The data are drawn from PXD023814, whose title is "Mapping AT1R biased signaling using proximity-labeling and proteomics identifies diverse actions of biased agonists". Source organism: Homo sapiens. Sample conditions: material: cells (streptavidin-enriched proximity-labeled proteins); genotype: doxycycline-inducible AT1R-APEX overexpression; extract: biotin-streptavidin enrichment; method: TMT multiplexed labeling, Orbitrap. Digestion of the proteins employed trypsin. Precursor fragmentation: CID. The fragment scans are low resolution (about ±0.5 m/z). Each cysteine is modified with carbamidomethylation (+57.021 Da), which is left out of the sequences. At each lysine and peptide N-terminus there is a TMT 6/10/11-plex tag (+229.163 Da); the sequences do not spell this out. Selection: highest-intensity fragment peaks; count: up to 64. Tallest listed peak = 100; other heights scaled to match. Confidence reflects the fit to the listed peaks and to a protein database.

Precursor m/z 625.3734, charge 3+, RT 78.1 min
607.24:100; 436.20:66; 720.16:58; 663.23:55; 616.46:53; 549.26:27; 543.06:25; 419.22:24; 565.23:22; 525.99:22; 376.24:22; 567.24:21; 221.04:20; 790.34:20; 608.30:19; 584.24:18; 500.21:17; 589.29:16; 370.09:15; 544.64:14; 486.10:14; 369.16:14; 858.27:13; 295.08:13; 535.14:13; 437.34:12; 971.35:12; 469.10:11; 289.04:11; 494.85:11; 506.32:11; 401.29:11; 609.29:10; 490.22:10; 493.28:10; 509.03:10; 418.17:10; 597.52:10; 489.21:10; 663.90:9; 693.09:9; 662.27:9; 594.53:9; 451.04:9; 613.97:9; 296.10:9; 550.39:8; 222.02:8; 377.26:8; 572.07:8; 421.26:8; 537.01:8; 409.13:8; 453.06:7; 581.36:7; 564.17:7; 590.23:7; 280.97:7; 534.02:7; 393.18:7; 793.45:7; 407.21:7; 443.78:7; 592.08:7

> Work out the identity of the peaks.
289.04 is y2 +NR, 436.20 is y3 +F, 549.26 is y4 +L, 662.27 is y5 +L, 790.34 is y6 +Q, 509.03 is y8++ +LL, 858.27 is b7, 971.35 is b8 +L, 543.06 is b9++ +L, 607.24 is b10++ +Q, 663.23 is b11++ +L, 720.16 is b12++ +L, 793.45 is b13++ +F, 418.17 is y3-H2O, 534.02 is b9-H2O++, 437.34 is y3 iso1, 550.39 is y4 iso1

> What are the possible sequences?
VLGNTSGLLQLLFNR, confident, 99%

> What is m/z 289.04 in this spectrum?
The ion at m/z 289.04 is y2, corresponding to the last 2 residues (NR), charge 1+.

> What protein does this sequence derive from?
E3 ubiquitin-protein ligase listerin (LTN1, O94822), residues 1066 to 1080.

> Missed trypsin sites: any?
Missed sites: 0.

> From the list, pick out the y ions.
y2, y3, y4, y5, y6 and y8.